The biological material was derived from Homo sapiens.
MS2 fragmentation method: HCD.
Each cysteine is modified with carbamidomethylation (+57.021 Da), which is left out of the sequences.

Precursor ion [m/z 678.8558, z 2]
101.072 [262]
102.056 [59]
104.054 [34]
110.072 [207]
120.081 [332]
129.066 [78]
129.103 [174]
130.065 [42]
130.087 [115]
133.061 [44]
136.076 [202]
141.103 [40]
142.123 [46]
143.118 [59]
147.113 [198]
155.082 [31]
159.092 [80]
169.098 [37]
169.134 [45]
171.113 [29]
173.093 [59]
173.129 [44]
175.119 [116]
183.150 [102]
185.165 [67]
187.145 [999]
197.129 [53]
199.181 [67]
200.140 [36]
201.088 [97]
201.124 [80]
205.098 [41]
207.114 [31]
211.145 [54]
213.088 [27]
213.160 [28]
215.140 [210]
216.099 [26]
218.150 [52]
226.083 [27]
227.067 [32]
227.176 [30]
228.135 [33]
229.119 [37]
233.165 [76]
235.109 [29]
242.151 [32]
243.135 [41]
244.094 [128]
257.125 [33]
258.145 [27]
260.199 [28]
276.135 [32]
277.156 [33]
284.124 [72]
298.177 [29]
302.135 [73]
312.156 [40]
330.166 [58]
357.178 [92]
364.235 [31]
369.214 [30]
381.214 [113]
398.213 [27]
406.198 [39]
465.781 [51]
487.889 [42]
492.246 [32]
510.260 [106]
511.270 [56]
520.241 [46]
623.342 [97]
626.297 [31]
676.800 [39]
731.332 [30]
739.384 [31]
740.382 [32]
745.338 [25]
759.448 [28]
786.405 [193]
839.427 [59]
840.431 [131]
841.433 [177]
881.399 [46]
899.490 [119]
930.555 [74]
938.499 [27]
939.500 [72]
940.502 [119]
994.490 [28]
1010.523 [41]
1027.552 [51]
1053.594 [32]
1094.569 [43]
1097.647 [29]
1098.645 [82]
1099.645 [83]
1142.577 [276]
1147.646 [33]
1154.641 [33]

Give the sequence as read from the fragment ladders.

Precursor m/z 678.8558 at 2+ works out to 1355.697 Da neutral mass.

Take water plus a proton (19.018) as the start and read the y series from the C-terminus:
y1 147.113: +128.095 = K
y2 218.150: +71.037 = A
y3 381.214: +163.064 = Y
y4 510.260: +129.046 = E
y5 623.342: +113.082 = L/I
y6 786.405: +163.063 = Y
y7 899.490: +113.085 = L/I
y8 1027.552: +128.062 = Q
y9 1142.577: +115.025 = D
Subtracting the last y ion from MH+: 214.13 = tentatively L/I + T, order unknown

From the N-terminus, the b series, with one proton (1.007) as its origin:
b2 215.140: +214.133 = tentatively L/I + T, order unknown
b3 330.166: +115.026 = D

Combined: <gap 214.133>DQLYLEYAK. These steps give only the mass of each gap. L = Leu or Ile.

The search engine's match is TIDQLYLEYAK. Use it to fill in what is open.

214.133 Da is TI, whose residues add up to 214.132.
Its calculated mass is 1355.697 Da, and the precursor gives 1355.697.

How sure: 99%
Identified fragments: 147.113 = y1, 218.150 = y2, 381.214 = y3, 510.260 = y4, 623.342 = y5, 786.405 = y6, 899.490 = y7, 1027.552 = y8, 1142.577 = y9, 215.140 = b2, 330.166 = b3, 129.103 = y1-18, 130.087 = y1-17, 200.140 = y2-18, 201.124 = y2-17, 492.246 = y4-18, 1010.523 = y8-17, 197.129 = b2-18, 312.156 = b3-18, 187.145 = a2, 357.178 = internal IDQ, 406.198 = internal YLE, 520.241 = internal DQLY, 101.072 = immonium Q, 102.056 = immonium E, 136.076 = immonium Y